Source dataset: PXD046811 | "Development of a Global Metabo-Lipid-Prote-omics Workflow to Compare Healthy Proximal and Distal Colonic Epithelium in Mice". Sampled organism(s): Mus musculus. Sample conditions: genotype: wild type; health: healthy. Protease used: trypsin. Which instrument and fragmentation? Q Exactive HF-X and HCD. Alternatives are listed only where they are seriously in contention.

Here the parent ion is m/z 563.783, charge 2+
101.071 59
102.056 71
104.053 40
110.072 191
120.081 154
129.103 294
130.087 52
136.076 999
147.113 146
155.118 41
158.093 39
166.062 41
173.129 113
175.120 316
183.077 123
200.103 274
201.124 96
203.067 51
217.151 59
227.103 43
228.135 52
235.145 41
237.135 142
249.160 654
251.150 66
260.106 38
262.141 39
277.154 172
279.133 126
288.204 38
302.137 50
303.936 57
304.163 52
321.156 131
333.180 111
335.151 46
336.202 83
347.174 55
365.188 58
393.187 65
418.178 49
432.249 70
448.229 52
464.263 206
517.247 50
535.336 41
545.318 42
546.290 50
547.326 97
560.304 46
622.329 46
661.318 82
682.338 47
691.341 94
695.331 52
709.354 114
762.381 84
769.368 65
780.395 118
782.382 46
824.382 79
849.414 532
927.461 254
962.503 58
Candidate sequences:
#1 AQFASSGLSMK	0.99
Monoisotopic mass: 1125.5488 Da
Matched intensity: 33%
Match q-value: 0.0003
Observed mass: 1125.551 Da
Labelled peaks:
y1: 147.113
y3: 365.188
y6: 622.329
y7: 709.354
y8: 780.395
y9: 927.461
b2: 200.103
b3: 347.174
b8: 762.381
b9: 849.414
y1-H2O: 129.103
y1-NH3: 130.087
y7-H2O: 691.341
b2-NH3: 183.077
Imm-Q: 101.071
Imm-M: 104.053
Imm-F: 120.081